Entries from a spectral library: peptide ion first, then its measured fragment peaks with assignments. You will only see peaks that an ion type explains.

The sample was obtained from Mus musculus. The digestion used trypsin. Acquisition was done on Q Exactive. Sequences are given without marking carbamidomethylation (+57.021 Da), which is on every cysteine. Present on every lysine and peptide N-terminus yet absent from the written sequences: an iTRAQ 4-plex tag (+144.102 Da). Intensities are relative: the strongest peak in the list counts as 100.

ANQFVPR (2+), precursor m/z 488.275
112.087 : 7 = immonium R-NH3
120.081 : 18 = immonium F
145.108 : 100 = whole tag
158.093 : 14 = y1-NH3+
175.119 : 56 = y1+
188.151 : 20 = a1+
216.146 : 14 = b1+
255.145 : 59 = y2-NH3+
272.172 : 43 = y2+
330.191 : 16 = b2+
354.214 : 5 = y3-NH3+
371.240 : 11 = y3+
390.177 : 16 = internal NQF
430.254 : 15 = a3+
458.248 : 55 = b3+
479.765 : 10 = parent-NH3++
518.308 : 20 = y4+
577.322 : 20 = a4+
605.317 : 44 = b4+
629.337 : 9 = y5-NH3+
646.368 : 18 = y5+
704.386 : 12 = b5+
743.385 : 9 = y6-NH3+
760.411 : 54 = y6+
Match confidence: almost certain, 99%

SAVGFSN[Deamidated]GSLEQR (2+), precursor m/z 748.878
112.087 : 5 = immonium R-NH3
120.081 : 8 = immonium F
145.108 : 100 = whole tag
157.108 : 6 = y1-H2O+
158.092 : 20 = y1-NH3+
175.119 : 69 = y1+
204.146 : 7 = a1+
232.140 : 20 = b1+
275.183 : 9 = a2+
285.168 : 4 = b2-H2O+
286.151 : 9 = y2-NH3+
303.178 : 56 = b2+
374.252 : 17 = a3+
402.246 : 16 = b3+
459.269 : 15 = b4+
672.331 : 6 = y6-NH3+
689.356 : 71 = y6+
786.378 : 6 = y7-H2O+
804.384 : 10 = y7+
891.418 : 9 = y8+
1095.505 : 15 = y10+
Match confidence: almost certain, 98%

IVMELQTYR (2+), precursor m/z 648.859
101.071 : 2 = immonium Q
112.087 : 2 = immonium R-NH3
136.076 : 12 = immonium Y
145.108 : 60 = whole tag
158.092 : 8 = y1-NH3+
175.119 : 32 = y1+
203.121 : 3 = internal VM-CO
212.103 : 3 = internal QT-H2O
230.113 : 2 = internal QT
230.198 : 18 = a1+
231.116 : 4 = internal VM
237.123 : 7 = internal TY-CO
242.150 : 6 = internal LQ
258.193 : 36 = b1+
261.090 : 10 = internal ME
265.118 : 4 = internal TY
321.156 : 11 = y2-NH3+
325.187 : 2 = internal LQT-H2O
329.267 : 3 = a2+
338.182 : 8 = y2+
343.197 : 3 = internal LQT
353.182 : 3 = internal ELQ-H2O
357.262 : 21 = b2+
360.159 : 10 = internal VME
371.192 : 3 = internal ELQ
374.175 : 6 = internal MEL
421.220 : 1 = y3-H2O+
422.203 : 7 = y3-NH3+
439.230 : 7 = y3+
460.308 : 4 = a3+
473.243 : 9 = internal VMEL
488.303 : 11 = b3+
502.234 : 2 = internal MELQ
549.280 : 2 = y4-H2O+
550.262 : 5 = y4-NH3+
567.290 : 9 = y4+
589.350 : 3 = a4+
617.346 : 27 = b4+
663.348 : 2 = y5-NH3+
680.373 : 35 = y5+
730.431 : 8 = b5+
791.406 : 3 = y6-H2O+
809.416 : 26 = y6+
858.486 : 3 = b6+
922.447 : 2 = y7-H2O+
923.431 : 2 = y7-NH3+
940.456 : 60 = y7+
1021.512 : 3 = y8-H2O+
1022.505 : 3 = y8-NH3+
1039.524 : 100 = y8+
Match confidence: almost certain, 99%

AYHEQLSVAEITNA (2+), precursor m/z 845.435
110.071 : 11 = immonium H
136.076 : 13 = immonium Y
145.109 : 68 = whole tag
187.071 : 8 = y2-NH3+
204.098 : 9 = y2+
216.146 : 4 = b1+
288.120 : 8 = y3-NH3+
305.144 : 4 = y3+
379.209 : 9 = b2+
387.188 : 75 = internal SVAE
478.241 : 100 = b7-H2O++
487.245 : 51 = b7++
488.275 : 19 = a3+
516.268 : 22 = b3+
527.775 : 28 = b8-H2O++
536.782 : 4 = b8++
572.302 : 11 = b9++
617.318 : 9 = a4+
636.822 : 4 = b10++
645.312 : 42 = b4+
745.372 : 6 = a5+
773.371 : 45 = b5+
858.462 : 7 = a6+
886.457 : 17 = b6+
955.474 : 34 = b7-H2O+
973.486 : 10 = b7+
1054.544 : 15 = b8-H2O+
1143.595 : 9 = b9+
1272.641 : 7 = b10+
Match confidence: almost certain, 99%